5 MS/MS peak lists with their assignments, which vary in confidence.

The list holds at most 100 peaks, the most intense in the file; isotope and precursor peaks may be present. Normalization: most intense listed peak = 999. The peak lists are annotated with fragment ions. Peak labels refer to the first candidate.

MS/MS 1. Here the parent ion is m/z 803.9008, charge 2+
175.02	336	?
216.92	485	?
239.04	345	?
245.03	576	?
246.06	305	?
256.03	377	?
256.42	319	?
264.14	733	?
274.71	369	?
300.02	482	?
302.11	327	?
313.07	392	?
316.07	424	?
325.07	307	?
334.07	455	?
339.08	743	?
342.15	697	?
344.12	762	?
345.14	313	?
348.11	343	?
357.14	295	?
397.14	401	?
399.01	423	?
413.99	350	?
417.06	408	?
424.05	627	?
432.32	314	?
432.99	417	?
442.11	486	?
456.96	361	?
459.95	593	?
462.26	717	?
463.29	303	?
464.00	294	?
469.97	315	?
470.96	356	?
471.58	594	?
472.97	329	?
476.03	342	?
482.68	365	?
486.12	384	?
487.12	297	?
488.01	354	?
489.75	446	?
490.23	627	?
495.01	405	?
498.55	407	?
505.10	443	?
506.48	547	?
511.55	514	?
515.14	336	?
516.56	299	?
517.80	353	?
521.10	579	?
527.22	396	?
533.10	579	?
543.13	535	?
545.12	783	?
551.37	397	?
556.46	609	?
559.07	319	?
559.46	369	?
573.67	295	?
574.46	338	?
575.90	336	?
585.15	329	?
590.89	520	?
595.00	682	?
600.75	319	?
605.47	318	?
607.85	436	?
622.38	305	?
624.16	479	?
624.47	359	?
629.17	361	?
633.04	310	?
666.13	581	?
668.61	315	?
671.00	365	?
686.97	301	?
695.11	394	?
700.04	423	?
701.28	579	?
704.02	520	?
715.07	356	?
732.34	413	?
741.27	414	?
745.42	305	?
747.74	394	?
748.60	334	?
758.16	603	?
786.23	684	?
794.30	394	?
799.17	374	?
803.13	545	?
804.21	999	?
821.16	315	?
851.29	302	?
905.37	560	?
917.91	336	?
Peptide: no confident match

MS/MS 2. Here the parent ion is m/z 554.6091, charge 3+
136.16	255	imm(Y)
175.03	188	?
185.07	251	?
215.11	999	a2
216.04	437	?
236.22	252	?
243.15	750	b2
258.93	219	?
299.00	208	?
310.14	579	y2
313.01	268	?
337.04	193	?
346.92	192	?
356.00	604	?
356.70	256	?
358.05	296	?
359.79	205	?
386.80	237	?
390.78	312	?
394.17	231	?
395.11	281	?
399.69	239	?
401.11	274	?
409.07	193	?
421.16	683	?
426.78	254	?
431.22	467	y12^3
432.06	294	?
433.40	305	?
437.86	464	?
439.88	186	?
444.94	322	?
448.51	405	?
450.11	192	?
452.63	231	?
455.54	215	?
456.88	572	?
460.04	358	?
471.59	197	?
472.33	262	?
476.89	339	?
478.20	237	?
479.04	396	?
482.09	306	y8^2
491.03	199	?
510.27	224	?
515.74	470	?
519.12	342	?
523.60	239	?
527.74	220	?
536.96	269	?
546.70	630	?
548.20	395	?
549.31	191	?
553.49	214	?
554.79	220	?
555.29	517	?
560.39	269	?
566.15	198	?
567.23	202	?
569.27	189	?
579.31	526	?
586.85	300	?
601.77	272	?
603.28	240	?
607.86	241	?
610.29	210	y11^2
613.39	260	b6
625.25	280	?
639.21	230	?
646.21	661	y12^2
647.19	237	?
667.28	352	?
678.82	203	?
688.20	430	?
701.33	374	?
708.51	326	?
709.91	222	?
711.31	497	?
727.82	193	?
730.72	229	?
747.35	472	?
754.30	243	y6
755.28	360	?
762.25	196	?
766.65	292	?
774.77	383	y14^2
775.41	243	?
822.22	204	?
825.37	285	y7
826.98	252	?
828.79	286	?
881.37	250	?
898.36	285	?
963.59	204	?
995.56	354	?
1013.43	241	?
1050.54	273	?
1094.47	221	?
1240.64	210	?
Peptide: LEEAGLSHANTTQYK 90%

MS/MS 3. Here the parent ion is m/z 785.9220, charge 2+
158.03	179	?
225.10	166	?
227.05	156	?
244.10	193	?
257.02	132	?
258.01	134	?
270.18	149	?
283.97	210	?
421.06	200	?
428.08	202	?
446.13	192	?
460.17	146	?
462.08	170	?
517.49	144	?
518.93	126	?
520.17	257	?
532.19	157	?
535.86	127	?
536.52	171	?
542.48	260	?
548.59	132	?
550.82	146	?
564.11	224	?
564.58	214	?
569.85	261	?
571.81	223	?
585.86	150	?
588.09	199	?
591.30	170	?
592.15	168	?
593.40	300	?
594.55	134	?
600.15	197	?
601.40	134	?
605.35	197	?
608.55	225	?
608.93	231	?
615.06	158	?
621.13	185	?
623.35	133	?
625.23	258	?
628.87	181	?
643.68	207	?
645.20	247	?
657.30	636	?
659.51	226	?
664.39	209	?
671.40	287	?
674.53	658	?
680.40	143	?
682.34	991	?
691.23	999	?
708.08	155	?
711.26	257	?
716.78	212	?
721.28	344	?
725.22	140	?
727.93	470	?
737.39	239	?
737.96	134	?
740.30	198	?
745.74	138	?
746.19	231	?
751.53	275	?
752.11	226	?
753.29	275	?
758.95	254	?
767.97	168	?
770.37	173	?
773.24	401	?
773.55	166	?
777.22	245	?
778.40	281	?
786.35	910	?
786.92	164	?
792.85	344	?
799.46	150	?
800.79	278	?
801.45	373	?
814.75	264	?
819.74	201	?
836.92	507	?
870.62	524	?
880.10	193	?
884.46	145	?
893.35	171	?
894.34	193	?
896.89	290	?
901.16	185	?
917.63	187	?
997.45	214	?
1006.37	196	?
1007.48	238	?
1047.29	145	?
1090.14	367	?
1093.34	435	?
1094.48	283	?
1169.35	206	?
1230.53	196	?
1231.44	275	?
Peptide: no reliable match

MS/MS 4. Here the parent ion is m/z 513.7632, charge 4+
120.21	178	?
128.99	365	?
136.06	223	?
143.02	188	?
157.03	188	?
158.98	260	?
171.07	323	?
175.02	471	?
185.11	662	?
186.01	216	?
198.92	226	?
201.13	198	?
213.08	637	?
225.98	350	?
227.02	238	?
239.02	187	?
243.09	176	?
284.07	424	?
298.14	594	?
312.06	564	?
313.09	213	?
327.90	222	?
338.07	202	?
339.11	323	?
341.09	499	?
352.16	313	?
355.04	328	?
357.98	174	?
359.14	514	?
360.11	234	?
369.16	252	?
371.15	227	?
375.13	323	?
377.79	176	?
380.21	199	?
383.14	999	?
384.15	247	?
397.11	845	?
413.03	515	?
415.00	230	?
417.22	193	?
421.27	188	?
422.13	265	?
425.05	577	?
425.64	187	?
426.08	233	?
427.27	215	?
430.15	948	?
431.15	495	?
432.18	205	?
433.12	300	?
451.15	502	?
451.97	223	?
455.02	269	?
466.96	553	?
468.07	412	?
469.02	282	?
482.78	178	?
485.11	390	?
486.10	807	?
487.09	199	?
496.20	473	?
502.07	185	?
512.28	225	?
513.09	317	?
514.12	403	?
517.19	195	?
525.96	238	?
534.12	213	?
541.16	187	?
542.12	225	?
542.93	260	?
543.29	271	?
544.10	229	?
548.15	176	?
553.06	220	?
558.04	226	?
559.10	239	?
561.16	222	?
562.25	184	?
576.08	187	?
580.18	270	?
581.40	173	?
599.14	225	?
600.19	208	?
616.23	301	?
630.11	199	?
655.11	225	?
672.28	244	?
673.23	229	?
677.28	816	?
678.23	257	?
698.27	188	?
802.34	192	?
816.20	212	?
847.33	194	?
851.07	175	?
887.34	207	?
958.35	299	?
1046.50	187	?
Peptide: unassigned

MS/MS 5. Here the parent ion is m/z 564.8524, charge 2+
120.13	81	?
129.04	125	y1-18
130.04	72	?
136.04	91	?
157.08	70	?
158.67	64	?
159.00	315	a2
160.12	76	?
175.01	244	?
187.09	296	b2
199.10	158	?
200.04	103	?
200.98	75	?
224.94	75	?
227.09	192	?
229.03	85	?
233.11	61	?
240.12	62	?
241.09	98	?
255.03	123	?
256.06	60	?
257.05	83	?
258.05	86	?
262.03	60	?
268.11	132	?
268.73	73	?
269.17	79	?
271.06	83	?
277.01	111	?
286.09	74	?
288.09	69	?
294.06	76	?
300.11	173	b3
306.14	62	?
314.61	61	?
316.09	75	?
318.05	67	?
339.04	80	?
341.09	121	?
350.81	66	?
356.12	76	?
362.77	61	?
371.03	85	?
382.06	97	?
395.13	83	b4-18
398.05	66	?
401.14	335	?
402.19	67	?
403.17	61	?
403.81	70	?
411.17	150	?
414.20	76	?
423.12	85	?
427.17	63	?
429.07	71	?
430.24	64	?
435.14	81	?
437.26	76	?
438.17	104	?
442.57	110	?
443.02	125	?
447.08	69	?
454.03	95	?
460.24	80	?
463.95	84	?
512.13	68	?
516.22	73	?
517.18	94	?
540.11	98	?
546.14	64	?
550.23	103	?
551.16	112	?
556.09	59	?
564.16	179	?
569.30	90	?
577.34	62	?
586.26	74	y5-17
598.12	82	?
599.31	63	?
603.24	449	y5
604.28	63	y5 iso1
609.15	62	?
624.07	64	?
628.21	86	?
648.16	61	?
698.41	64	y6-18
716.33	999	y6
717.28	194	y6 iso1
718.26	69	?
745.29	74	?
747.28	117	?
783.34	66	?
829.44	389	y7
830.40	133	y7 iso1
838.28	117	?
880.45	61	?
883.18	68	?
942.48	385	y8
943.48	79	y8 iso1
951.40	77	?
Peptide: EGIILKLTNK 35% / SLGALRRSLR 25%

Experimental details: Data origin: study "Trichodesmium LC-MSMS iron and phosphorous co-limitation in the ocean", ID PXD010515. Origin (species): Trichodesmium erythraeum IMS101. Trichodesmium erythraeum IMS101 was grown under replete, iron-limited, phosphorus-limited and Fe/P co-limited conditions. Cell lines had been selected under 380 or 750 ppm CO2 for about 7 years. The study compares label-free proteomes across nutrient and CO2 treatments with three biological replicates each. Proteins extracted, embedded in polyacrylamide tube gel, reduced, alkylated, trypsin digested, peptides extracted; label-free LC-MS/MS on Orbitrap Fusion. Conditions of this sample: strain: IMS101. The digestion used trypsin. Instrument of acquisition: Orbitrap Fusion. Expect fragment mass errors of up to 0.5 m/z.